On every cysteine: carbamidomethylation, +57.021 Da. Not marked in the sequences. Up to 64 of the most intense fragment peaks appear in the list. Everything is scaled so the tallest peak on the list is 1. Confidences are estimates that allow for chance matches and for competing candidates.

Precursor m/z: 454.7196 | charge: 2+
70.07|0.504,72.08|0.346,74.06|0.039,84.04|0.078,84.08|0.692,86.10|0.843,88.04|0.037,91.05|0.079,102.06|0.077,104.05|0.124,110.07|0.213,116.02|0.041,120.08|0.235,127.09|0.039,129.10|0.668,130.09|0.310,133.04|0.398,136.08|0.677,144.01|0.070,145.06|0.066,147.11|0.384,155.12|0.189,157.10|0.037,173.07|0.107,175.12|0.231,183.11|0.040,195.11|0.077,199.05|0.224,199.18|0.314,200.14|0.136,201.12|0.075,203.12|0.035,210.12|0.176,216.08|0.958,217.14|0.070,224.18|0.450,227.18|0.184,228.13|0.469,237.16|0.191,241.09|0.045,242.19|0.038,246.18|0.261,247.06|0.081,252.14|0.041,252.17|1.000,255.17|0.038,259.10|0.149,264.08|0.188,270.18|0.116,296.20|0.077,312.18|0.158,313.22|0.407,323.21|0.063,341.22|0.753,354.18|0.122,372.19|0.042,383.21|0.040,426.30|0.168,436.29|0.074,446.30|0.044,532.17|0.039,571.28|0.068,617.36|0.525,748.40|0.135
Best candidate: CMGNSIVK
Chance of being right: 99%
Other possibilities: none close
Elemental formula: C36H65N11O12S2; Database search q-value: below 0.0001; Source protein: PDZ domain-containing protein (DPMN_083918, A0A9D3Y9V6)
What each peak is: 147.11 is y1; 246.18 is y2; 446.30 is y4; 617.36 is y6; 748.40 is y7; 129.10 is y1-H2O; 130.09 is y1-NH3; 532.17 is b5-H2O; 133.04 is a1; 264.08 is a2; 241.09 is int(GNS-H2O); 259.10 is int(GNS); 372.19 is int(GNSI); 72.08 is imm(V); 84.08 is imm(K-NH3); 86.10 is imm(L/I); 104.05 is imm(M)

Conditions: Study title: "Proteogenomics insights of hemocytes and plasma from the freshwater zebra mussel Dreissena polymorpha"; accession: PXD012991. Sample origin: Dreissena polymorpha. The protease used was trypsin. Spectra were acquired on Q Exactive.